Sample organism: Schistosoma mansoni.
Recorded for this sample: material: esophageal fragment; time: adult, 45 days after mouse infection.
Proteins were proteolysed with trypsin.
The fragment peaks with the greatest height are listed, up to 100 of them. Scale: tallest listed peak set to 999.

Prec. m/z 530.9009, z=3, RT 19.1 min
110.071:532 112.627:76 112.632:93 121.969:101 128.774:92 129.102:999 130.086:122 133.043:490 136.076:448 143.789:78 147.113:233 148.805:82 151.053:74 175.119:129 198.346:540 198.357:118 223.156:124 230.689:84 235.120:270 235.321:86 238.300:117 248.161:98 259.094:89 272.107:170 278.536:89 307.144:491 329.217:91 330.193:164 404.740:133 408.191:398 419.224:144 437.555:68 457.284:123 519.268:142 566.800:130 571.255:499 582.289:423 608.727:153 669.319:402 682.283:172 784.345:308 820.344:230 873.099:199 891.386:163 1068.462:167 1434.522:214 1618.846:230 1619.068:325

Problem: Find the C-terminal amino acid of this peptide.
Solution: Lysine, symbol K.

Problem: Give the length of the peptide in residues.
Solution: The peptide has 13 residues.

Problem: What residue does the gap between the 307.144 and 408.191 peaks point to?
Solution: The difference is 101.047, which corresponds to threonine (T), residue mass 101.048.

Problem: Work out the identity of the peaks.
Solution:
129.102,y1-18
130.086,y1-17
133.043,Imm-C(cam)
136.076,Imm-Y
147.113,y1
307.144,y2
329.217,b3
408.191,y3
571.255,y4
682.283,y5-18
820.344,b7
891.386,b8

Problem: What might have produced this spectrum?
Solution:
1) KVTM[Oxidation]NDDAEYTC[Carbamidomethyl]K, 90%
Looks chimeric with: HPIGNC[Carbamidomethyl]QNSYGNTK/3 at m/z 530.58, with b2 235.120, y2 248.161, y4 419.224, b5 519.268, y5 582.289, y6 669.319